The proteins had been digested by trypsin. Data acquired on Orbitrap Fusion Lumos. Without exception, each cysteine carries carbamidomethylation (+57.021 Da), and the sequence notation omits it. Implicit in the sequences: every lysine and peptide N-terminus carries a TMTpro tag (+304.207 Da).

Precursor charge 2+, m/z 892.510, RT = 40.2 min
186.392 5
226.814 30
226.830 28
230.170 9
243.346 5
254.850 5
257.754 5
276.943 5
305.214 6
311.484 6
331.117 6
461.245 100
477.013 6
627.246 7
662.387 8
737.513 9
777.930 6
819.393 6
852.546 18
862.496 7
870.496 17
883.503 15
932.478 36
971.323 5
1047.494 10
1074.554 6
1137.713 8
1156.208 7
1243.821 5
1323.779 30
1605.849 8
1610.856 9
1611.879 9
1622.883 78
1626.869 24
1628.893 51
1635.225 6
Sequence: KDLTAADGQTR (very strong)
Modified residues: only the fixed ones | Calculated mass: 1783.0085 Da | Matched intensity: 41% | Measured neutral mass: 1783.005 Da
What each peak is: y4 at 461.245 | y8 at 819.393 | y9 at 932.478 | y10 at 1047.494 | b1 at 737.513 | b2 at 852.546 | b5 at 1137.713 | b7 at 1323.779 | b7 2+ at 662.387 | precursor-H2O 2+ at 883.503 | cleaved tag at 305.214